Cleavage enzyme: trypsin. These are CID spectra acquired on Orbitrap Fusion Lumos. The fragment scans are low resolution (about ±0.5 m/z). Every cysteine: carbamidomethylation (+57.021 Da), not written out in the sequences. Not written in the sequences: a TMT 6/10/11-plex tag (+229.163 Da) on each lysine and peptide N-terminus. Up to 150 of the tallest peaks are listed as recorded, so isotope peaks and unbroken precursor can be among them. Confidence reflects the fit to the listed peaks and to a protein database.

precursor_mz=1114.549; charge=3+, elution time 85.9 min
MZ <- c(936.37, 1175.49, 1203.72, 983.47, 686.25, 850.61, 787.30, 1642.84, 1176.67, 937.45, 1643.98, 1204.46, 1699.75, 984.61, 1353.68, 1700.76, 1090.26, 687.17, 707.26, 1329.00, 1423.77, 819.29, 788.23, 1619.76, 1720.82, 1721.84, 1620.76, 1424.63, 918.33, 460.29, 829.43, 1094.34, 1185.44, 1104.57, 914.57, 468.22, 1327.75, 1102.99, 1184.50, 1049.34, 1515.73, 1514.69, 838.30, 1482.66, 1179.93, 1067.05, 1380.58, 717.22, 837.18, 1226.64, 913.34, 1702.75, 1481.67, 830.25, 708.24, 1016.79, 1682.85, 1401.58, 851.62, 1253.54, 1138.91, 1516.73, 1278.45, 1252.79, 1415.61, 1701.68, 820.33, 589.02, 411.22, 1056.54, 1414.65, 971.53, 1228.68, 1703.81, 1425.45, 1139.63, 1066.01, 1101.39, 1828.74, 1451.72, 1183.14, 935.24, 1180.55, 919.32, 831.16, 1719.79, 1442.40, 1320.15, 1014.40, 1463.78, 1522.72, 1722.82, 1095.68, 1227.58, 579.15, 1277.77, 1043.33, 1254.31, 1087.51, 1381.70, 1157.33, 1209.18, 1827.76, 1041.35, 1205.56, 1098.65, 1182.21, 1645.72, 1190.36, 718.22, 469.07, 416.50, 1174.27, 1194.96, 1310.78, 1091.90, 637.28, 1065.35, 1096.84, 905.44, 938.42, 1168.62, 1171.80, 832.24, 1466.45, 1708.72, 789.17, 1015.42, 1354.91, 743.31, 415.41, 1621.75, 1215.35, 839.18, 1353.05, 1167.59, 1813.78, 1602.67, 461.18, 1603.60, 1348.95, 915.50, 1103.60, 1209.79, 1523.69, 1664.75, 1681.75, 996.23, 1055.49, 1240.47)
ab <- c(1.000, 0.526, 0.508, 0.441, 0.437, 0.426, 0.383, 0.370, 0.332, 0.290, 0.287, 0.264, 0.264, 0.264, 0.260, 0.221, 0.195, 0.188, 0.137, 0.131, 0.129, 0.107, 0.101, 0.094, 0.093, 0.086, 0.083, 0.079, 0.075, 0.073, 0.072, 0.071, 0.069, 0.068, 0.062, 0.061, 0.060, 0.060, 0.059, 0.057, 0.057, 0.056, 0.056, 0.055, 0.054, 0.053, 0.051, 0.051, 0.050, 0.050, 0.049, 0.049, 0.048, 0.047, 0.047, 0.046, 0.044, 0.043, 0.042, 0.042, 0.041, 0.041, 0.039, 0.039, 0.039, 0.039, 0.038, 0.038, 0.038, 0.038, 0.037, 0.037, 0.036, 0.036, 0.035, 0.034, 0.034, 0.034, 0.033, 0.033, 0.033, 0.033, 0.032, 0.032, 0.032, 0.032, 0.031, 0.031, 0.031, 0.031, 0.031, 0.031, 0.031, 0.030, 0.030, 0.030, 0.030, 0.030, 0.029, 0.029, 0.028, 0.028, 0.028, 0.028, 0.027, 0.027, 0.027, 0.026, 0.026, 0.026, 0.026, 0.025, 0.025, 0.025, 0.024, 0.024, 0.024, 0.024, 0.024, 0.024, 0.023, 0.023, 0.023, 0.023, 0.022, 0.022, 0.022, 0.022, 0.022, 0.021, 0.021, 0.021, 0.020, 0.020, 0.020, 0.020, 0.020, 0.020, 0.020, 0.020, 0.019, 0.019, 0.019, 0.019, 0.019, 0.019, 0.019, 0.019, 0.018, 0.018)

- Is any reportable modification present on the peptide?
  Yes, list phosphorylation on T1.

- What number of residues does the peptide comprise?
  It has 29 residues.

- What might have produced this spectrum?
  T[+79.9663]PETVVPAAPELQPSTSTDQPVTPEPTSR, probability 90%; alternatively TPET[+79.9663]VVPAAPELQPSTSTDQPVTPEPTSR, probability 10%
The peaks do not settle the modification site.

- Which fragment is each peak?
  y6 at 686.25, y7 at 787.30, y9 at 983.47, y13 at 1414.65, y15 at 1602.67, y16 at 1699.75, y16(2+) at 850.61, y17 at 1827.76, y23(2+) at 1203.72, y26(2+) at 1353.68, b3 at 637.28, b6 at 936.37, b8 at 1104.57, b9 at 1175.49, b11 at 1401.58, b12 at 1514.69, b13 at 1642.84, b23(2+) at 1329.00, b5-H2O at 819.29, b6-H2O at 918.33, y6+i at 687.17, y7+i at 788.23, b5-H2O+i at 820.33, b6-H2O+i at 919.32, b6+i at 937.45, y9+i at 984.61, b9+i at 1176.67, y13+i at 1415.61, y15+i at 1603.60, b13+i at 1643.98, y16+i at 1700.76, y17+i at 1828.74

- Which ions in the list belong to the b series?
  b3, b6, b8, b9, b11, b12, b13 and b23.

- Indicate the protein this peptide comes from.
  Mediator of DNA damage checkpoint protein 1 (MDC1, Q14676), residues 1526 to 1554.

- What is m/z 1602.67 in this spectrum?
  The identity of the m/z 1602.67 peak is y15: the last 15 residues (STSTDQPVTPEPTSR), charge 1+.